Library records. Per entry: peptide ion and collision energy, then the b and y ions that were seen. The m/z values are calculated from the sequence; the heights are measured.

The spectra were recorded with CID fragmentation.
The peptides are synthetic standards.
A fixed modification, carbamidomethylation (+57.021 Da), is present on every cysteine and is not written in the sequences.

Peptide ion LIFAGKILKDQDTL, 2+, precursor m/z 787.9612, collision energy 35
```
m/z=227.1754, h=6, assignment=b2+
m/z=233.1496, h=3, assignment=y2+
m/z=348.1765, h=2, assignment=y3+
m/z=372.2444, h=4, assignment=b7++
m/z=374.2438, h=18, assignment=b3+
m/z=428.7864, h=2, assignment=b8++
m/z=445.2809, h=13, assignment=b4+
m/z=473.2662, h=3, assignment=y8++
m/z=476.2351, h=6, assignment=y4+
m/z=492.8339, h=3, assignment=b9++
m/z=502.3024, h=10, assignment=b5+
m/z=537.3137, h=5, assignment=y9++
m/z=550.3474, h=9, assignment=b10++
m/z=565.8244, h=6, assignment=y10++
m/z=591.2620, h=14, assignment=y5+
m/z=601.3430, h=18, assignment=y11++
m/z=614.3766, h=13, assignment=b11++
m/z=630.3973, h=47, assignment=b6+
m/z=671.8901, h=82, assignment=b12++
m/z=674.8772, h=100, assignment=y12++
m/z=719.3570, h=62, assignment=y6+
m/z=722.4139, h=89, assignment=b13++
m/z=731.4192, h=58, assignment=y13++
m/z=743.4814, h=67, assignment=b7+
m/z=832.4411, h=50, assignment=y7+
m/z=856.5655, h=63, assignment=b8+
m/z=945.5251, h=48, assignment=y8+
m/z=984.6605, h=26, assignment=b9+
m/z=1073.6201, h=18, assignment=y9+
m/z=1099.6874, h=34, assignment=b10+
m/z=1130.6416, h=47, assignment=y10+
m/z=1201.6787, h=23, assignment=y11+
m/z=1227.7460, h=7, assignment=b11+
m/z=1342.7729, h=9, assignment=b12+
m/z=1348.7471, h=22, assignment=y12+
m/z=1443.8206, h=1, assignment=b13+
```

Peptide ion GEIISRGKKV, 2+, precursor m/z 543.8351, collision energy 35
```
m/z=187.0713, h=5, assignment=b2+
m/z=246.1812, h=17, assignment=y2+
m/z=300.1554, h=13, assignment=b3+
m/z=394.2610, h=8, assignment=y7++
m/z=413.2395, h=2, assignment=b4+
m/z=431.2976, h=3, assignment=y4+
m/z=450.8031, h=41, assignment=y8++
m/z=485.2956, h=100, assignment=b9++
m/z=500.2715, h=1, assignment=b5+
m/z=515.3244, h=2, assignment=y9++
m/z=587.3987, h=3, assignment=y5+
m/z=656.3726, h=8, assignment=b6+
m/z=674.4308, h=21, assignment=y6+
m/z=713.3940, h=2, assignment=b7+
m/z=787.5148, h=16, assignment=y7+
m/z=841.4890, h=65, assignment=b8+
m/z=900.5989, h=4, assignment=y8+
```

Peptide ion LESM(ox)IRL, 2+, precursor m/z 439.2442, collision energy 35
```
m/z=243.1339, h=39, assignment=b2+
m/z=288.2030, h=7, assignment=y2+
m/z=318.1809, h=5, assignment=y5++
m/z=330.1660, h=2, assignment=b3+
m/z=373.6969, h=21, assignment=b6++
m/z=382.7022, h=6, assignment=y6++
m/z=401.2871, h=7, assignment=y3+
m/z=477.2014, h=2, assignment=b4+
m/z=548.3225, h=4, assignment=y4+
m/z=590.2854, h=2, assignment=b5+
m/z=635.3545, h=100, assignment=y5+
m/z=746.3865, h=3, assignment=b6+
m/z=764.3971, h=8, assignment=y6+
```

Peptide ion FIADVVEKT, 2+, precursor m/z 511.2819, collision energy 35
```
m/z=248.1605, h=7, assignment=y2+
m/z=261.1598, h=28, assignment=b2+
m/z=332.1969, h=6, assignment=b3+
m/z=377.2031, h=6, assignment=y3+
m/z=437.7477, h=2, assignment=y8++
m/z=447.2238, h=8, assignment=b4+
m/z=451.7527, h=16, assignment=b8++
m/z=476.2715, h=11, assignment=y4+
m/z=546.2922, h=10, assignment=b5+
m/z=575.3399, h=7, assignment=y5+
m/z=645.3607, h=8, assignment=b6+
m/z=690.3668, h=14, assignment=y6+
m/z=761.4039, h=100, assignment=y7+
m/z=774.4033, h=21, assignment=b7+
m/z=874.4880, h=3, assignment=y8+
m/z=902.4982, h=14, assignment=b8+
```

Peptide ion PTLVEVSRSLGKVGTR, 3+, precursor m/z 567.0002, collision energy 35
```
m/z=175.1190, h=1, assignment=y1+
m/z=199.1077, h=3, assignment=b2+
m/z=309.1901, h=2, assignment=y6++
m/z=312.1918, h=12, assignment=b3+
m/z=333.1881, h=5, assignment=y3+
m/z=365.7321, h=1, assignment=y7++
m/z=411.2602, h=7, assignment=b4+
m/z=432.2565, h=12, assignment=y4+
m/z=441.7558, h=3, assignment=b8++
m/z=485.2718, h=8, assignment=b9++
m/z=487.2987, h=4, assignment=y9++
m/z=530.8147, h=17, assignment=y10++
m/z=540.3028, h=10, assignment=b5+
m/z=541.8138, h=4, assignment=b10++
m/z=560.3515, h=2, assignment=y5+
m/z=580.3489, h=18, assignment=y11++
m/z=617.3729, h=16, assignment=y6+
m/z=634.3721, h=6, assignment=b12++
m/z=639.3712, h=1, assignment=b6+
m/z=644.8702, h=69, assignment=y12++
m/z=683.9062, h=7, assignment=b13++
m/z=694.4044, h=68, assignment=y13++
m/z=712.4170, h=1, assignment=b14++
m/z=730.4570, h=2, assignment=y7+
m/z=750.9465, h=100, assignment=y14++
m/z=762.9409, h=2, assignment=b15++
m/z=801.4703, h=2, assignment=y15++
m/z=817.4890, h=4, assignment=y8+
m/z=969.5364, h=2, assignment=b9+
m/z=1082.6205, h=2, assignment=b10+
```

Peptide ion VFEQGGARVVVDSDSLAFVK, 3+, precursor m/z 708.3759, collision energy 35
```
m/z=246.1812, h=2, assignment=y2+
m/z=247.1441, h=11, assignment=b2+
m/z=332.7050, h=2, assignment=y6++
m/z=376.1867, h=5, assignment=b3+
m/z=390.2185, h=2, assignment=y7++
m/z=393.2496, h=10, assignment=y3+
m/z=423.2169, h=12, assignment=b8++
m/z=433.7346, h=3, assignment=y8++
m/z=464.2867, h=17, assignment=y4+
m/z=472.7511, h=38, assignment=b9++
m/z=491.2480, h=2, assignment=y9++
m/z=504.2453, h=9, assignment=b4+
m/z=522.2853, h=60, assignment=b10++
m/z=540.7822, h=9, assignment=y10++
m/z=561.2667, h=5, assignment=b5+
m/z=571.8195, h=14, assignment=b11++
m/z=577.3708, h=17, assignment=y5+
m/z=590.3164, h=9, assignment=y11++
m/z=618.2882, h=5, assignment=b6+
m/z=629.3329, h=19, assignment=b12++
m/z=639.8506, h=4, assignment=y12++
m/z=664.4028, h=24, assignment=y6+
m/z=672.8489, h=13, assignment=b13++
m/z=689.3253, h=16, assignment=b7+
m/z=717.9012, h=2, assignment=y13++
m/z=730.3624, h=10, assignment=b14++
m/z=753.4197, h=10, assignment=y14++
m/z=773.8784, h=9, assignment=b15++
m/z=779.4298, h=17, assignment=y7+
m/z=781.9305, h=17, assignment=y15++
m/z=810.4412, h=41, assignment=y16++
m/z=830.4205, h=13, assignment=b16++
m/z=845.4265, h=7, assignment=b8+
m/z=865.9390, h=13, assignment=b17++
m/z=866.4618, h=30, assignment=y8+
m/z=874.4705, h=38, assignment=y17++
m/z=939.4733, h=100, assignment=b18++
m/z=944.4948, h=16, assignment=b9+
m/z=981.4888, h=39, assignment=y9+
m/z=989.0074, h=7, assignment=b19++
m/z=1012.5260, h=13, assignment=y19++
m/z=1043.5632, h=15, assignment=b10+
m/z=1080.5571, h=40, assignment=y10+
m/z=1142.6317, h=3, assignment=b11+
m/z=1179.6256, h=7, assignment=y11+
```

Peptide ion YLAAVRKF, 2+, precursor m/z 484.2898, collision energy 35
```
m/z=166.0863, h=4, assignment=y1+
m/z=277.1547, h=31, assignment=b2+
m/z=294.1812, h=2, assignment=y2+
m/z=310.6976, h=2, assignment=y5++
m/z=337.7029, h=1, assignment=b6++
m/z=346.2161, h=33, assignment=y6++
m/z=348.1918, h=11, assignment=b3+
m/z=401.7503, h=9, assignment=b7++
m/z=402.7581, h=17, assignment=y7++
m/z=419.2289, h=3, assignment=b4+
m/z=450.2823, h=8, assignment=y3+
m/z=518.2973, h=1, assignment=b5+
m/z=549.3508, h=15, assignment=y4+
m/z=620.3879, h=23, assignment=y5+
m/z=674.3984, h=4, assignment=b6+
m/z=691.4250, h=100, assignment=y6+
m/z=802.4934, h=4, assignment=b7+
m/z=804.5090, h=3, assignment=y7+
```